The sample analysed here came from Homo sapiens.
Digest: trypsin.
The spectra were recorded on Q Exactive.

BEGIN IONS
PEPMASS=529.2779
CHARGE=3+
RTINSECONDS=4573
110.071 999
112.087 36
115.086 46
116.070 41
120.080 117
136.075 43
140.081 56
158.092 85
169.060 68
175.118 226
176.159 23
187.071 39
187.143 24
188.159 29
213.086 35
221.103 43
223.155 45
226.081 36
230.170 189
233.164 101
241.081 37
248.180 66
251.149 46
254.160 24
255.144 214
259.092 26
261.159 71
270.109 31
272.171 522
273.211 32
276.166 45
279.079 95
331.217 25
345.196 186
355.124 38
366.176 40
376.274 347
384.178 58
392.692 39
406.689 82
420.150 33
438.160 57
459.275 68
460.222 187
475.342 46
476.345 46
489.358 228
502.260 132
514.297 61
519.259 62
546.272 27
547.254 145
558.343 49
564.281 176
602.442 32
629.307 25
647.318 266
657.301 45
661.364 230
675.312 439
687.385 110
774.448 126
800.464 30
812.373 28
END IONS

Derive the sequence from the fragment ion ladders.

A neutral mass of 1584.812 Da follows from the precursor at m/z 529.2779 with charge 3+.

y series, C-terminal end first, starting from the mass of water plus a proton (19.018):
y1 175.118: +156.100 = R
y2 272.171: +97.053 = P
y4 514.297: +242.126 = a gap, perhaps E + L/I
y5 661.364: +147.067 = F
y6 774.448: +113.084 = L/I
From the last y ion to the whole peptide (MH+): 811.37 = a gap (residues unknown)

b series, N-terminal end first, starting from the mass of a proton (1.007):
b1 345.196: +344.189 = a mass that would fit D, after taking off the terminal +229.16
b2 460.222: +115.026 = D
b3 547.254: +87.032 = S
b4 675.312: +128.058 = Q
b5 812.373: +137.061 = H

Putting the steps together: [344.189 Da]DSQHLF[242.126 Da]PR. This is not a full sequence. Leu and Ile weigh the same, so both are written L.

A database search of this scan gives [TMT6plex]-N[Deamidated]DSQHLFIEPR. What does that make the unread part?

344.189 = [TMT6plex]-N[Deamidated] (calculated 344.190)
242.126 = IE (calculated 242.127)
The whole peptide comes to 1584.810 Da, against 1584.812 measured.

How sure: almost certain
Fragment ions: immonium H 110.071; immonium R-17 112.087; immonium F 120.080; y1-17 158.092; y1 175.118; int(HL-28) 223.155; cleaved tag 230.170; int(LF-28) 233.164; int(HL) 251.149; y2-18 254.160; y2-17 255.144; int(LF) 261.159; y2 272.171; b1 345.196; b5^2 406.689; b2 460.222; y4 514.297; a3 519.259; b3 547.254; a4 647.318; b4-18 657.301; y5 661.364; b4 675.312; y6 774.448; b5 812.373